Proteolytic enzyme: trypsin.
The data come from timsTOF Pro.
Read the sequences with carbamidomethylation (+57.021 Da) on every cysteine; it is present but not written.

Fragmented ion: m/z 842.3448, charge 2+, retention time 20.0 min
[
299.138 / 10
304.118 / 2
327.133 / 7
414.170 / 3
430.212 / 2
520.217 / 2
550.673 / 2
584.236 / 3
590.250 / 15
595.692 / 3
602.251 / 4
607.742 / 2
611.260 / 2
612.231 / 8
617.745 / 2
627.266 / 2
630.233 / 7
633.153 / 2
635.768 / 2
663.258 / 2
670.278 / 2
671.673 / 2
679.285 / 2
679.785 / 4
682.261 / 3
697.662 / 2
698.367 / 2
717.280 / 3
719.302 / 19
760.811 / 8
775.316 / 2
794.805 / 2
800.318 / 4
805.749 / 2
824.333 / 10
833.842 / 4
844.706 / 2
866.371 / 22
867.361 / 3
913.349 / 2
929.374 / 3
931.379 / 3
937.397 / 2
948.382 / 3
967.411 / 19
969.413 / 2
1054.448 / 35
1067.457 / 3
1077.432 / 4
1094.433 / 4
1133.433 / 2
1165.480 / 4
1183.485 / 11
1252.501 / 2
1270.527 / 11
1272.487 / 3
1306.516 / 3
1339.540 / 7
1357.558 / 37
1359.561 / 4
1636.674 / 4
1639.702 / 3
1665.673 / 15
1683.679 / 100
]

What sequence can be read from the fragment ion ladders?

Precursor m/z = 842.3448, charge = 2+, neutral mass = 1682.675 Da.

y series, reading in from the C-terminus, initial value water plus a proton (19.018):
y? 590.250: +571.232 = a gap, left open
y? 719.302: +129.052 = E
y? 866.371: +147.069 = F
y? 967.411: +101.040 = T
y? 1054.448: +87.037 = S
y? 1183.485: +129.037 = E
y? 1270.527: +87.042 = S
y? 1357.558: +87.031 = S
The whole peptide (MH+) lies 326.12 above the last y ion, matching tentatively Y + Y

b ladder, read from the N-terminal end, beginning with a proton (1.007):
b2 327.133: +326.126 = tentatively Y + Y
b3 414.170: +87.037 = S
b5 630.233: +216.063 = perhaps D + T, or E + S (order unknown)
b6 717.280: +87.047 = S
b? 1094.433: +377.153 = a gap, left open
Mass difference, last b ion to MH+ minus H2O: 571.24 = a gap, left open

These steps get as far as <gap 326.126>SSESTFE<gap 571.232>, leaving the gaps open.

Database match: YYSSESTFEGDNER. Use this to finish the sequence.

Gap 326.126 -> YY (326.127)
Gap 571.232 -> GDNER (571.235)
Its calculated mass is 1682.670 Da, and the precursor gives 1682.675.

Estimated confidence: 99%
Peak identities:
590.250,y5
719.302,y6
866.371,y7
967.411,y8
1054.448,y9
1183.485,y10
1270.527,y11
635.768,y11++
1357.558,y12
679.285,y12++
760.811,y13++
327.133,b2
414.170,b3
630.233,b5
717.280,b6
1094.433,b9
1165.480,y10-H2O
1252.501,y11-H2O
1339.540,y12-H2O
670.278,y12-H2O++
612.231,b5-H2O
800.318,b7-H2O
1133.433,b10-H2O
299.138,a2
602.251,a5
833.842,p-NH3++
1683.679,p
304.118,internal-SSE